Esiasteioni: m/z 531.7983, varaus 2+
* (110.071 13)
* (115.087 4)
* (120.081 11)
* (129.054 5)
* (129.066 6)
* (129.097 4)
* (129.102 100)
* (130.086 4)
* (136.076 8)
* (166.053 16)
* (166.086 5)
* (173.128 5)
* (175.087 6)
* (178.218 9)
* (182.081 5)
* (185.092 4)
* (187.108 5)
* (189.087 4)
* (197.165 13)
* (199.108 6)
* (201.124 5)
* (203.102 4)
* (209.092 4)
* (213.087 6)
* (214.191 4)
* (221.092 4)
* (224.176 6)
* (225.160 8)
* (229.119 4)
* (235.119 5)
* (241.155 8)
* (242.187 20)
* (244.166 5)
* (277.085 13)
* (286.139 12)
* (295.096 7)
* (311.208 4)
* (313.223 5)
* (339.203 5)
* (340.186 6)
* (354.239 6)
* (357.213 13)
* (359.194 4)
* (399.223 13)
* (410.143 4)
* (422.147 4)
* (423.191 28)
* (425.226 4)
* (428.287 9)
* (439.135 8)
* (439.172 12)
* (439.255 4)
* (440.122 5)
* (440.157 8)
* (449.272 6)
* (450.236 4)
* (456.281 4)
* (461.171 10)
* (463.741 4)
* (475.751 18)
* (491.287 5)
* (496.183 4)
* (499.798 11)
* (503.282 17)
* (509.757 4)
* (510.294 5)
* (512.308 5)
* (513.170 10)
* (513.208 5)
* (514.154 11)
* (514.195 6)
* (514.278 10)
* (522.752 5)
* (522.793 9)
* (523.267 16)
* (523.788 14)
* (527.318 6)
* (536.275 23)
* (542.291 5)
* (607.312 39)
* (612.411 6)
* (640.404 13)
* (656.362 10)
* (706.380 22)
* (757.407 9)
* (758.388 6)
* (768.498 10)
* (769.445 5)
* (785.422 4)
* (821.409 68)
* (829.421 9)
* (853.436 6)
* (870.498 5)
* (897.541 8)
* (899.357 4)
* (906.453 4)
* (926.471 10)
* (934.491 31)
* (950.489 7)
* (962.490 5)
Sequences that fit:
- KLDVALKEM[Oxidation], probability 0.99
Modified residues: oxidation on M9
Molecular formula: C46H83N11O15S
Theoretical neutral mass: 1061.5791 Da
Precursor mass error: +2.8 ppm
Share of listed intensity explained: 46%
Cleavages seen: 8 of 8
From protein: Phosphatidylinositol 3,4,5-trisphosphate-dependent Rac exchanger 1 protein (PREX1, Q8TCU6)
Location: 1085-1093
Stretches of unproven order: none
Annotated peaks:
166.053 → y1
214.191 → a2
224.176 → b2-H2O
225.160 → b2-NH3
242.187 → b2
277.085 → y2-H2O
286.139 → DVA internal
295.096 → y2
313.223 → ALK internal
339.203 → b3-H2O
340.186 → b3-NH3
357.213 → b3
359.194 → y3-CH4SO
399.223 → LDVA internal
423.191 → y3
428.287 → a4
439.255 → b4-NH3
449.272 → b8²⁺
456.281 → b4
499.798 → parent-CH4SO²⁺
510.294 → b5-NH3
522.793 → parent-H2O²⁺
527.318 → b5
536.275 → y4
607.312 → y5
612.411 → a6
640.404 → b6
706.380 → y6
757.407 → y7-CH4SO
768.498 → b7
821.409 → y7
870.498 → y8-CH4SO
897.541 → b8
934.491 → y8

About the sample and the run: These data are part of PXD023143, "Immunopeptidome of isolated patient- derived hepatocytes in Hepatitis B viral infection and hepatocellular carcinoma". Sample origin: Homo sapiens. Experimental condition: extract: HLA-I bound peptides (immunoprecipitation). Digestion enzyme: none used. Acquired on Orbitrap Fusion Lumos with HCD.